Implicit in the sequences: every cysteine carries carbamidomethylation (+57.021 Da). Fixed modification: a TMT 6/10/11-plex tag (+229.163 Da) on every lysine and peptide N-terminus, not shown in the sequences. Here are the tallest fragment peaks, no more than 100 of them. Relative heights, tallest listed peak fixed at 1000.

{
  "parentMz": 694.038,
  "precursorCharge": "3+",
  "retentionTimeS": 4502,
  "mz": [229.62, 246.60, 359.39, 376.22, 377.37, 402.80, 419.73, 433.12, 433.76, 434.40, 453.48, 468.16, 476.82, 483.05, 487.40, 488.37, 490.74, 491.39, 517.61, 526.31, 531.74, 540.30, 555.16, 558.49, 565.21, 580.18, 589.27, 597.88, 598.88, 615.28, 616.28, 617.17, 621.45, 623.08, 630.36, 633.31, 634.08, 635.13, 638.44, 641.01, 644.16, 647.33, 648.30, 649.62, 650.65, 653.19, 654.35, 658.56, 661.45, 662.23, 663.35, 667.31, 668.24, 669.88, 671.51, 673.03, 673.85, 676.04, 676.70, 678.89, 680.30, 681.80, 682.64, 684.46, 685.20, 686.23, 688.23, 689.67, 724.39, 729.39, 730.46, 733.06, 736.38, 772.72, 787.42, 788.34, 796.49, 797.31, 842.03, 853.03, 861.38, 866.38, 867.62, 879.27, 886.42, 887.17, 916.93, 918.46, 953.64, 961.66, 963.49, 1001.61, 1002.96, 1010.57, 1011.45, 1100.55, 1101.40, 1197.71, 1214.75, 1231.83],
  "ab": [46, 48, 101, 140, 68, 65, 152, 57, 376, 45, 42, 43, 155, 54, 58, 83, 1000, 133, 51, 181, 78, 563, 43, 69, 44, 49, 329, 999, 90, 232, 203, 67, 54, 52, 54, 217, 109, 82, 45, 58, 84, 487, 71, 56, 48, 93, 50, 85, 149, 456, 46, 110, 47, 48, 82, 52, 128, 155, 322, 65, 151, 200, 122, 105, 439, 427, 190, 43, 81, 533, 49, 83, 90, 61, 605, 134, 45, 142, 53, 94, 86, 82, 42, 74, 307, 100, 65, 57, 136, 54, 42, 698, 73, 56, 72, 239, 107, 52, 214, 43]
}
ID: EEQIHNVDVTAQQIAR 99%
Matched intensity: 54%
Bonds covered: 11 of 15
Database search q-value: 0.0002
Source protein: Carbamate kinase (PAPYR_6208, A0ABQ8UFR7)
Location: 22-37
Taxon: Paratrimastix pyriformis
Order not fixed by the main ion series: E1-E2, T10-A11, Q13-A15
Assignments: 487.40 y4 | 615.28 y5 | 787.42 y7 | 886.42 y8 | 1001.61 y9 | 1100.55 y10 | 1214.75 y11 | 676.70 y12++ | 733.06 y13++ | 488.37 b2 | 729.39 b4 | 866.38 b5 | 433.76 b5++ | 490.74 b6++ | 540.30 b7++ | 597.88 b8++ | 647.33 b9++ | 953.64 b15++ | 667.31 y12-H2O++ | 963.49 b6-NH3 | 589.27 b8-H2O++ or b8-NH3++ | 797.31 b12++ or y14++ | 861.38 y15++ or b13++ | 688.23 prec-H2O+++ | 730.46 b4 isotope | 788.34 y7 isotope | 1101.40 y10 isotope

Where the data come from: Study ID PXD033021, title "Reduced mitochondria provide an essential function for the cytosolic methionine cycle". Species: Paratrimastix pyriformis. Sample conditions: material: cells; tmt channels: differential centrifugation subcellular fractions (LOPIT). The digest was prepared with trypsin. The instrument in this experiment was Orbitrap Fusion; ions were fragmented by CID. The fragment scans are low resolution (about ±0.5 m/z).